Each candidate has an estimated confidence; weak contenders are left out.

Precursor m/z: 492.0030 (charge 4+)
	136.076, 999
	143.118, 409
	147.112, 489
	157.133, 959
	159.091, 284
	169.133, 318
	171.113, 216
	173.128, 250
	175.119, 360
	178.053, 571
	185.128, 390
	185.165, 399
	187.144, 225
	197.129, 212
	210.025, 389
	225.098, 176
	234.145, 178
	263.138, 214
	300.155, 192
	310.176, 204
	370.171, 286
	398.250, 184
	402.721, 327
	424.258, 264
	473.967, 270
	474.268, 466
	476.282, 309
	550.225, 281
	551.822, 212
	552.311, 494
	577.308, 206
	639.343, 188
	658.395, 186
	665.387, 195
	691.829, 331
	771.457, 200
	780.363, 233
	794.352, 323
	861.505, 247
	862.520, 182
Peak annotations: 147.11 [y1], 157.13 [a2], 185.13 [b2], 234.15 [y2], 300.16 [int LAD], 691.83 [y12++], 780.36 [y7]
Likeliest peptide: ALADLVHSHIQSNELCSK (confidence 0.65)

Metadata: The study covers Homo sapiens and Mus musculus. The digestion used trypsin. Instrument: Q Exactive.